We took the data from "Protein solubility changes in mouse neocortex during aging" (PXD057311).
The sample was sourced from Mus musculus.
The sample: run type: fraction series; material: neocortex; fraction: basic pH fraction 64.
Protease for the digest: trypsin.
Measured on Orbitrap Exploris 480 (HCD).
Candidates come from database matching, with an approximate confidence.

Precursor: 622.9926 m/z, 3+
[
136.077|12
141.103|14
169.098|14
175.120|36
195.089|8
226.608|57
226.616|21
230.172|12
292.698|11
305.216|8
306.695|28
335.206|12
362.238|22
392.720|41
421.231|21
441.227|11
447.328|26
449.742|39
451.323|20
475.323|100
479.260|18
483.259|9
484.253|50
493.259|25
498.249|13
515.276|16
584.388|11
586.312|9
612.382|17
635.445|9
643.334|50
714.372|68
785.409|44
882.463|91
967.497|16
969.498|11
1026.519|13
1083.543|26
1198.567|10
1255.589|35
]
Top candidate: [TMTpro]-GLHGDGGSPAAGAGPWR
Chance of being right: 0.99
Mods: a TMTpro tag on the N-terminus; Elemental formula: C75[13C]7H124N24[15N]2O24; Error: +5.5 ppm; Share of listed intensity explained: 84%; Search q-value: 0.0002; Protein: Protein O-mannosyl-transferase TMEM260 (Tmem260, Q8BMD6); Residues: 2-18; Species: Mus musculus; Neutral mass: 1865.956 Da
Fragment annotation:
y1+	175.12
y4+	515.28
y5+	586.31
y6+	643.33
y7+	714.37
y8+	785.41
y9+	882.46
y10+	969.50
y11+	1026.52
y12+	1083.54
y13+	1198.57
y14+	1255.59
b1+	362.24
b2+	475.32
b3+	612.38
b3++	306.70
b4++	335.21
b5++	392.72
b6++	421.23
b7++	449.74
b8++	493.26
y3-NH3+	441.23
y4-NH3+	498.25
b8-H2O+	967.50
b8-H2O++	484.25
a2+	447.33
a3+	584.39
int PA-CO	141.10
int PA	169.10
int HG	195.09
tag ion	305.22